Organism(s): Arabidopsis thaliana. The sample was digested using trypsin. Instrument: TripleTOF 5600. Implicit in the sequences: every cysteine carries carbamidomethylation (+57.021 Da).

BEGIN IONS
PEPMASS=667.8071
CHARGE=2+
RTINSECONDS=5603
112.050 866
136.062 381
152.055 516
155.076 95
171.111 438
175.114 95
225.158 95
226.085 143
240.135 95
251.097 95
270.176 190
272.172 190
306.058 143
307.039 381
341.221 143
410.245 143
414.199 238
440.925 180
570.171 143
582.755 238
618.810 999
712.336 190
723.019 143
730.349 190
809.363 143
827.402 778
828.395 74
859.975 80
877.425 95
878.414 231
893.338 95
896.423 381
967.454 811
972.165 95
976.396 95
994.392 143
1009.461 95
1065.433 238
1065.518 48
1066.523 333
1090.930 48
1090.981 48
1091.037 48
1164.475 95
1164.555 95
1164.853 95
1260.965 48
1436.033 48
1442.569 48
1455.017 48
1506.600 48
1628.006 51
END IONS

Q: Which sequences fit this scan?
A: AVVAS[Phospho]PSQENPR, 99%

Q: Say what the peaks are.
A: y2 +PR = 272.172; y6 = 730.349; y7 +P = 827.402; y7^2+ = 414.199; y8 +S[Phospho] = 994.392; y9 +A = 1065.433; y10^2+ +V = 582.755; b2 +AV = 171.111; b3 +V = 270.176; b4 +A = 341.221; y6-H2O = 712.336; y8-H3PO4 = 896.423; y8-H2O = 976.396; y9-H3PO4 = 967.454; y10-H3PO4 = 1066.523; b5-H3PO4 = 410.245; precursor-H3PO4^2+ = 618.810

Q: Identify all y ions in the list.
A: y2, y6, y7, y8, y9 and y10.

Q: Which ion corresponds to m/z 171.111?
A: m/z 171.111 = b2; the first 2 residues (AV), charge 1+.

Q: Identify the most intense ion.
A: m/z 618.810 = precursor-H3PO4^2+; the whole peptide after loss of phosphoric acid.